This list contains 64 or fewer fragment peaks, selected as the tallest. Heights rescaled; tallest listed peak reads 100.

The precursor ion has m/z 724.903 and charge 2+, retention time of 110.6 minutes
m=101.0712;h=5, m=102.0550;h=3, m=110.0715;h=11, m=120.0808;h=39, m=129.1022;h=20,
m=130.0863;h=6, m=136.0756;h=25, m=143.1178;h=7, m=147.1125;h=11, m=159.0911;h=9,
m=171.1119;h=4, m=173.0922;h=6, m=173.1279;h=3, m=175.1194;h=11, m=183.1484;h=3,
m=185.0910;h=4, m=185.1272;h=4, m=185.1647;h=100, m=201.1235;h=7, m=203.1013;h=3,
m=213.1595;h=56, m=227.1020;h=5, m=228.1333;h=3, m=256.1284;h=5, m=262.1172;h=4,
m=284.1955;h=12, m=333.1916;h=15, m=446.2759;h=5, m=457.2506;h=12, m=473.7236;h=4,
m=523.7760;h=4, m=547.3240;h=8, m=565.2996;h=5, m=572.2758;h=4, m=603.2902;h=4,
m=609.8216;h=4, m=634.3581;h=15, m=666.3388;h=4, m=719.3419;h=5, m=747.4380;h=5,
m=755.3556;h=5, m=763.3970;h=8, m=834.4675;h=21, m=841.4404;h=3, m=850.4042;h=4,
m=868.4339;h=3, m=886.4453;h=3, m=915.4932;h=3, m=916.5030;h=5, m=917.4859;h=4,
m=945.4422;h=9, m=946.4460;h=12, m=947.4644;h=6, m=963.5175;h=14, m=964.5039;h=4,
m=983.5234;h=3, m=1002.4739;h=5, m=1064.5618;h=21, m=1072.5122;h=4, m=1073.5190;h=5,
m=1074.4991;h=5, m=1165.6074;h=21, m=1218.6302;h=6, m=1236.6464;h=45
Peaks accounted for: 147.1125 = y1, 333.1916 = y2, 446.2759 = y3, 547.3240 = y4, 634.3581 = y5, 747.4380 = y6, 834.4675 = y7, 963.5175 = y8, 1064.5618 = y9, 1165.6074 = y10, 1236.6464 = y11, 213.1595 = b2, 284.1955 = b3, 129.1022 = y1-18, 130.0863 = y1-17, 523.7760 = y9-18(2+), 1218.6302 = y11-18, 609.8216 = y11-18(2+), 185.1647 = a2, 173.0922 = int. AT, 173.1279 = int. SL-28, 185.0910 = int. TT-18, 185.1272 = int. IA, 201.1235 = int. SL, 203.1013 = int. TT, 102.0550 = imm. E, 159.0911 = imm. W
Interpretation: VIATTESLSTLWK
Confidence: confident
Modified residues: none
Calculated monoisotopic mass: 1447.7922 Da
Cleavages seen: 11 of 12
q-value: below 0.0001
Organism: Mus musculus
Precursor neutral mass: 1447.791 Da
Order taken from the database: V1-I2

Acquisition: The sample was taken from Mus musculus. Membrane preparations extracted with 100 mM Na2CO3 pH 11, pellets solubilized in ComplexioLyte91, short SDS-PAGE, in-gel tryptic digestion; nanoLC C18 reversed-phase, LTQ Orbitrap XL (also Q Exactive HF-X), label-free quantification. Proteolysis: trypsin.